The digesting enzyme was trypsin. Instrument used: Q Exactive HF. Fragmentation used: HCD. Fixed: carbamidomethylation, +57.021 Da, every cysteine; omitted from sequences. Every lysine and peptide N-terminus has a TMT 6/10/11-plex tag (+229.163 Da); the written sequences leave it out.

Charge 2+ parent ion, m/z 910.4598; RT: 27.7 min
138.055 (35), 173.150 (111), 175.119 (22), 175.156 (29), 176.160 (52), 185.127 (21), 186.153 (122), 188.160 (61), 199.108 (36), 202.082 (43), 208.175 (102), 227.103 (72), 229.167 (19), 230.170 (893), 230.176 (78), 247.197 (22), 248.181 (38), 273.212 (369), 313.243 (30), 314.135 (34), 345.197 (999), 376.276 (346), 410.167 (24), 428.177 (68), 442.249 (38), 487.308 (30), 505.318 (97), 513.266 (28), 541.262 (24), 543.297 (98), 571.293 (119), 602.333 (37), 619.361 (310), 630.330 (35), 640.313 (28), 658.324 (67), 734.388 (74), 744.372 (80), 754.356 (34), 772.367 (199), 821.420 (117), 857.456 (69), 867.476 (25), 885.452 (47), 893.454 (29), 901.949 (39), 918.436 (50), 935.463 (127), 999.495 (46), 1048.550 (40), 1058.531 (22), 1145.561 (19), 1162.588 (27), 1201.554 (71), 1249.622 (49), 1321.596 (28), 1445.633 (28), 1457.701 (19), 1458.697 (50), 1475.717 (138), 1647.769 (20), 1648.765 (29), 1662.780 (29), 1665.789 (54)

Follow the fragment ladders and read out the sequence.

In neutral form, the 2+ precursor at m/z 910.4598 has a mass of 1818.905 Da.

y-ion series, C-terminus onward, starting at 19.018 (water plus a proton):
y1 376.276: +357.258 = K(+229.16)
y2 505.318: +129.042 = E
y3 619.361: +114.043 = N
y4 734.388: +115.027 = D
y5 821.420: +87.032 = S
y6 935.463: +114.043 = N
y7 1048.550: +113.087 = L/I
y8 1162.588: +114.038 = N
y9 1249.622: +87.034 = S
y11 1475.717: +226.095 = a gap (could be E + P, in either order)
Delta mass, final y ion to intact peptide (MH+): 344.20 = D with the terminal +229.16

Reading from the N-terminal end, the b series starts at a proton (1.007):
b1 345.197: +344.190 = D with the terminal +229.16
b2 442.249: +97.052 = P
b3 571.293: +129.044 = E
b4 658.324: +87.031 = S
b5 772.367: +114.043 = N
b6 885.452: +113.085 = L/I
b7 999.495: +114.043 = N
b9 1201.554: +202.059 = a gap (could be A + M, or D + S, in either order)
Remaining mass between the last b ion and MH+ - H2O: 600.35 = an unassigned stretch

For the matched peptide, DPESNINSDNEK, the calculated mass is 1818.900 Da. Telling L from I takes more than these masses.

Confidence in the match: 0.99
Explained peaks: {"345.197": "b1", "230.170": "tag ion", "376.276": "y1", "619.361": "y3", "772.367": "b5", "1475.717": "y11", "935.463": "y6", "571.293": "b3", "821.420": "y5", "543.297": "a3", "505.318": "y2", "744.372": "a5", "734.388": "y4", "227.103": "internal PE", "1201.554": "b9", "857.456": "a6", "428.177": "internal PESN", "658.324": "b4", "1458.697": "y11-17", "918.436": "y6-17", "1249.622": "y9", "885.452": "b6", "999.495": "b7", "202.082": "internal SN", "1048.550": "y7", "901.949": "prec-17(2+)", "442.249": "b2", "602.333": "y3-17", "199.108": "internal PE-28", "630.330": "a4", "314.135": "internal PES", "754.356": "b5-18", "487.308": "y2-18", "640.313": "b4-18", "1162.588": "y8", "541.262": "internal PESNI", "1145.561": "y8-17", "1457.701": "y11-18"}